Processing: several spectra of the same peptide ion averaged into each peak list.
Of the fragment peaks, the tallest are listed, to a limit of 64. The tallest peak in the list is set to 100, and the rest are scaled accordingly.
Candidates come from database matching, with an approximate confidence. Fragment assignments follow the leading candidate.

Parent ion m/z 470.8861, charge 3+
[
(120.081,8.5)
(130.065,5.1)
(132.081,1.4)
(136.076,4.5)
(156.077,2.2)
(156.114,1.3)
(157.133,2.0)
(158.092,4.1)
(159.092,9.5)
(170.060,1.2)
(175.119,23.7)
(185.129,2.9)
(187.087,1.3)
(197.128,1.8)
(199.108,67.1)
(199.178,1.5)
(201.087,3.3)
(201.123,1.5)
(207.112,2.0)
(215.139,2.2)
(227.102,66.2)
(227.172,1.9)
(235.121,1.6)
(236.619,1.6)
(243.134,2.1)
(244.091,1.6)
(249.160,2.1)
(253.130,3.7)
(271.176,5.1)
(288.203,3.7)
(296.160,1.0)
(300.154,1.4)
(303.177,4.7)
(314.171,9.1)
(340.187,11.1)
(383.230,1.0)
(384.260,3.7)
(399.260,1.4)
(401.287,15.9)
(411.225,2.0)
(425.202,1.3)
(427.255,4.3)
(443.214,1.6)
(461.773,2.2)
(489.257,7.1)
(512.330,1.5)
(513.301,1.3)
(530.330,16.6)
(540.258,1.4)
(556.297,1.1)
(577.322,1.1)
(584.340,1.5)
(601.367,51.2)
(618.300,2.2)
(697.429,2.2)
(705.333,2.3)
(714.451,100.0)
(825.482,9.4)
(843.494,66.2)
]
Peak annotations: 136.076: imm Y | 158.092: y(1)-NH3+ | 159.092: imm W | 175.119: y(1)+ | 236.619: y(4)-NH3++ | 249.160: a(2)+ | 303.177: y(3)+ | 489.257: y(4)+ | 618.300: y(5)+ | 705.333: y(6)+
Best match: LYDGAWSEWGAR
Certainty: 90%
Competing matches: none in contention
PTMs: none; Elemental formula: C65H87N17O19; Monoisotopic mass: 1409.6364 Da; Share of listed intensity explained: 11%; Cleavages seen: 5 of 11; Source protein: 3-mercaptopyruvate sulfurtransferase (sseA, P31142)

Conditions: The sample was sourced from Escherichia coli. Tandem mass spectra were obtained by HCD.